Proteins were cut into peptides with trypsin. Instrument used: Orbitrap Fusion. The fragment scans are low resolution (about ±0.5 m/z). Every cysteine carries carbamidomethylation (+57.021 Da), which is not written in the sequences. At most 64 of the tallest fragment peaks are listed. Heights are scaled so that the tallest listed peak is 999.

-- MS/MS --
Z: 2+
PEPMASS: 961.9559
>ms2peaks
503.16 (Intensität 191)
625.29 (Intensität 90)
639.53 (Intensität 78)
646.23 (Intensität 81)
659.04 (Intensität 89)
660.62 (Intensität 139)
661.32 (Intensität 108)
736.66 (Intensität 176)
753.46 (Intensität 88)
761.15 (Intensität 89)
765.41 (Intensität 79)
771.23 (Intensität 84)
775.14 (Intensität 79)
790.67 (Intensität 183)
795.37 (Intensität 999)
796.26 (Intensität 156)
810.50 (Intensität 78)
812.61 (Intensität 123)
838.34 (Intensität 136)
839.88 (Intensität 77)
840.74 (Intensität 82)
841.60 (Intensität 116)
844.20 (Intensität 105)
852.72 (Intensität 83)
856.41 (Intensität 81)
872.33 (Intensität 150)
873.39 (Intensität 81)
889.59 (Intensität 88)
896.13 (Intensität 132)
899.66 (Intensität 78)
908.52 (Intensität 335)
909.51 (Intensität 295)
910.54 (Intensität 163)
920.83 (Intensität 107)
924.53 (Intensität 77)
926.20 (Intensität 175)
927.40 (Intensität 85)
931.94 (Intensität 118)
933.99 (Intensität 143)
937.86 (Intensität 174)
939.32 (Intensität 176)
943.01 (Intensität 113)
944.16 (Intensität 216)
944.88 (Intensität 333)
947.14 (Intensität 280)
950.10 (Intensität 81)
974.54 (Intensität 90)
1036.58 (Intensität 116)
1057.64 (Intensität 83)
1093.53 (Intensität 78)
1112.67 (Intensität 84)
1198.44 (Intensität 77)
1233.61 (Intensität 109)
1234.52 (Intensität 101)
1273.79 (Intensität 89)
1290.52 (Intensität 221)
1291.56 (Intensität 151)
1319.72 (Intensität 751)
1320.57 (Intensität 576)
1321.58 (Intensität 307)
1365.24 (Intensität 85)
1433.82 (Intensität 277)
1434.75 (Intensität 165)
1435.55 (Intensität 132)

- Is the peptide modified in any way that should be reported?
  The answer is no.

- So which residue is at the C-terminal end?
  That is arginine (R).

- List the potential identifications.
  NLDFNPWQFEESQIR (confidence 0.99)

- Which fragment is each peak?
  y4 503.16, y10++ 660.62, y7 908.52, y8 1036.58, y10 1319.72, y10 isotope 1320.57, y11 1433.82, y11 isotope 1434.75